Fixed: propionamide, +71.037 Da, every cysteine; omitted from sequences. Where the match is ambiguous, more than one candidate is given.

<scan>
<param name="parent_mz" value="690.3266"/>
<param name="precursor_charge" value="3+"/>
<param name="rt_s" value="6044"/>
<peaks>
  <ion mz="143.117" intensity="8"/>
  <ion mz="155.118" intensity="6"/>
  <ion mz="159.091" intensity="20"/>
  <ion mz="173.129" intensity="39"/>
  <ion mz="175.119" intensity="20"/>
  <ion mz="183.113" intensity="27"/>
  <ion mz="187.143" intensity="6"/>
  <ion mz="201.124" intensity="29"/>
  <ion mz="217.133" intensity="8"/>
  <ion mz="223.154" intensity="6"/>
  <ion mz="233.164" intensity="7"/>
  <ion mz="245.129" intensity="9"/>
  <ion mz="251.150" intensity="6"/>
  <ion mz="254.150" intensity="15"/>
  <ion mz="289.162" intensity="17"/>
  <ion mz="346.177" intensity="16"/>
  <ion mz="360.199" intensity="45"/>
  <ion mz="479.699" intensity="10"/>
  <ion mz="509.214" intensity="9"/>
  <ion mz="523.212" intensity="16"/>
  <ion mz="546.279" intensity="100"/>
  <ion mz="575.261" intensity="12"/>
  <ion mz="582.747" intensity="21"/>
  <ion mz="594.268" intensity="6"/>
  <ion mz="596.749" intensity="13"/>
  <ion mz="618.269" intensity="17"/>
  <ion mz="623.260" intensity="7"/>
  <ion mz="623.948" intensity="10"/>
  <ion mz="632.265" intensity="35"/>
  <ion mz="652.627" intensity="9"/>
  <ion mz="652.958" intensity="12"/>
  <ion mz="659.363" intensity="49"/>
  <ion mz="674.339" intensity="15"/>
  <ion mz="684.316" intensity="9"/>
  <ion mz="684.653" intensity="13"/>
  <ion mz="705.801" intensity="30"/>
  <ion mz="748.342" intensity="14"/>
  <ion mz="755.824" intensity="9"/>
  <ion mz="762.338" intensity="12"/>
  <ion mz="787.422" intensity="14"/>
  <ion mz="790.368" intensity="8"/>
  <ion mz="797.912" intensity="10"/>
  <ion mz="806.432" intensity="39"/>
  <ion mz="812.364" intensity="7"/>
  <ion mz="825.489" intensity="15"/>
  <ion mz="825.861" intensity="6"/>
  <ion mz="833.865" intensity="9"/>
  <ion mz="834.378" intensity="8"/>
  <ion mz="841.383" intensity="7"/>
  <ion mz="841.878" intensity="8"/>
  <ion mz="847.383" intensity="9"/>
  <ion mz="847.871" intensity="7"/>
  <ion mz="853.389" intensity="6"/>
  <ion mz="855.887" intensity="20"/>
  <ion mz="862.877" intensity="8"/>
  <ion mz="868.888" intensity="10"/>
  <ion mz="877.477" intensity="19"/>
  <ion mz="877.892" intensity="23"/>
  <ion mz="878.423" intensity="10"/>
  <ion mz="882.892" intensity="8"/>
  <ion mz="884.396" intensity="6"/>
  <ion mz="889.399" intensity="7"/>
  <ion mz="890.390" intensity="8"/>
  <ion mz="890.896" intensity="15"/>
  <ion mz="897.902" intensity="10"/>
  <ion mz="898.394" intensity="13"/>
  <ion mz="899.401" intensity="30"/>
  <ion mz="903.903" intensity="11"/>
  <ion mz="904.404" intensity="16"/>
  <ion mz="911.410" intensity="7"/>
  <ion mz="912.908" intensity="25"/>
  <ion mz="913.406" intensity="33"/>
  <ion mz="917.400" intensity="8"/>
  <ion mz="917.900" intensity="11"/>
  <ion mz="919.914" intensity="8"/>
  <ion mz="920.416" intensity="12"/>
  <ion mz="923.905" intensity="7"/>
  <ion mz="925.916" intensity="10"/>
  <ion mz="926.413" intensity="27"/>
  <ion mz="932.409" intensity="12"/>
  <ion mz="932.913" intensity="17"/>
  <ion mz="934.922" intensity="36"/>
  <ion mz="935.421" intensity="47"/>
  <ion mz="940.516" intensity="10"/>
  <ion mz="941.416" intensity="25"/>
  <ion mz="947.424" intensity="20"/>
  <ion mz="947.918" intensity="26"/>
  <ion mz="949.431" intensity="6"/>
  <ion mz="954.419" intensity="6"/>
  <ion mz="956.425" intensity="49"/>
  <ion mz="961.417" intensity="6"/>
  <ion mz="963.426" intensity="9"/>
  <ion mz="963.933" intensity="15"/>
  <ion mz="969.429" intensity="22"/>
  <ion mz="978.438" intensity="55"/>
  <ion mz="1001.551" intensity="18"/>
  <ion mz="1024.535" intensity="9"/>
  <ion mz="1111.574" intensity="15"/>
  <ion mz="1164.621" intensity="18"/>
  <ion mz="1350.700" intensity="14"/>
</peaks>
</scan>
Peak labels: 175.119 is y1, 289.162 is y3, 360.199 is y4, 546.279 is y5, 659.363 is y6, 806.432 is y7, 877.477 is y8, 1024.535 is y9, 1111.574 is y10, 755.824 is y13++, 812.364 is y14++, 855.887 is y15++, 899.401 is y16++, 934.922 is y17++, 978.438 is y18++, 652.627 is y18+++, 201.124 is b2, 847.383 is y15-NH3++, 890.390 is y16-H2O++, 890.896 is y16-NH3++, 925.916 is y17-H2O++, 926.413 is y17-NH3++, 969.429 is y18-H2O++, 183.113 is b2-H2O, 254.150 is b3-H2O, 173.129 is a2, 684.316 is precursor-H2O+++, 684.653 is precursor-NH3+++, 346.177 is LTM internal, 159.091 is Imm-W, 652.958 is y18+++ iso1, 935.421 is y17++ iso1
Possible identities: {"LSASSLTMESFAFLWAGGR + a potassium ion in place of a proton (+37.956 Da) (site open)": "90%"}
Protein's organism: Homo sapiens

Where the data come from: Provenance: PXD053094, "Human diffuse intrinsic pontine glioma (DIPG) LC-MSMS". Sample source (organism): Homo sapiens. The sample: material: anti-Flag immunoprecipitate from whole-cell lysate; extract: Flag affinity pull-down, SDS-PAGE gel bands. Proteins were cut into peptides with trypsin. Acquired on Q Exactive HF with HCD.